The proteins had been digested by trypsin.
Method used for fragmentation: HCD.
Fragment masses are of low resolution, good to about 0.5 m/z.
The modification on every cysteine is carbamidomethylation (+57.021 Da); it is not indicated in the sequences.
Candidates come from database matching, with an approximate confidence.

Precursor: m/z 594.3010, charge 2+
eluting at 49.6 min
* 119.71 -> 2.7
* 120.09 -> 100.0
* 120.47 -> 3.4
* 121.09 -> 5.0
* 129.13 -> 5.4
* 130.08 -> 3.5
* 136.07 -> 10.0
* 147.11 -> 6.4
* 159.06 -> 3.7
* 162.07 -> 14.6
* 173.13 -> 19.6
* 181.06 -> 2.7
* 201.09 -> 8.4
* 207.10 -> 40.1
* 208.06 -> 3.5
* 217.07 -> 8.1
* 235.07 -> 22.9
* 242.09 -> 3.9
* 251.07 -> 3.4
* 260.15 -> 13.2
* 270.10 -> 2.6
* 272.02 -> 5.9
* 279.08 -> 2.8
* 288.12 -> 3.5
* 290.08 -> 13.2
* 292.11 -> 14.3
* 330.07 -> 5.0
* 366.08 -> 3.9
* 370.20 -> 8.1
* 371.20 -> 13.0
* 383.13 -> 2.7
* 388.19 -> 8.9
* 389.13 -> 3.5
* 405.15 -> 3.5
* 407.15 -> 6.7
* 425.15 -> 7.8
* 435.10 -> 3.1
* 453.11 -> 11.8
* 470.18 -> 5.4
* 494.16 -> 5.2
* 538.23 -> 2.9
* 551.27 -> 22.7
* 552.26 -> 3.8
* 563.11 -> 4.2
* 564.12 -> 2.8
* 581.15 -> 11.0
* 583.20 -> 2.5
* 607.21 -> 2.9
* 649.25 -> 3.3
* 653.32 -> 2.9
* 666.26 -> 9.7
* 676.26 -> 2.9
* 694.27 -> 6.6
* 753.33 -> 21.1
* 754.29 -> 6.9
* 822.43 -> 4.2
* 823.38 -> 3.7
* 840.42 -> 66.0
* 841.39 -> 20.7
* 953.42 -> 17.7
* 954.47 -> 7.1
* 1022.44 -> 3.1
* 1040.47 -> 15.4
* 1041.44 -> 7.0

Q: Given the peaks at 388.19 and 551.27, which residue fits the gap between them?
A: A residue mass of 163.06, that of tyrosine (Y), matches the observed gap of 163.08.

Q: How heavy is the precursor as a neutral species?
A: 1186.587 Da [(m/z − 1.00728) × 2].

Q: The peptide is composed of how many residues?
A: 10 residues.

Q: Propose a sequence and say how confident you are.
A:
* FSISSDYQLK (99%)

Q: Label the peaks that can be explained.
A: 129.13 y1-H2O, 136.07 immonium Y, 147.11 y1, 207.10 a2, 217.07 b2-H2O, 235.07 b2, 242.09 y2-H2O, 260.15 y2, 330.07 b3-H2O, 370.20 y3-H2O, 371.20 y3-NH3, 388.19 y3, 407.15 a4, 435.10 b4, 551.27 y4, 552.26 y4 iso1, 649.25 y5-NH3, 666.26 y5, 753.33 y6, 754.29 y6 iso1, 822.43 y7-H2O, 840.42 y7, 841.39 y7 iso1, 953.42 y8, 954.47 y8 iso1, 1022.44 y9-H2O, 1040.47 y9, 1041.44 b9

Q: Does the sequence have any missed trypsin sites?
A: None.

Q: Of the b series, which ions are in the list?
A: b2, b4 and b9.

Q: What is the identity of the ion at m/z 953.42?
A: It is y8 at m/z 953.42: the last 8 residues (ISSDYQLK), charge 1+.

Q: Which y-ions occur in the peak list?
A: y1, y2, y3, y4, y5, y6, y7, y8 and y9.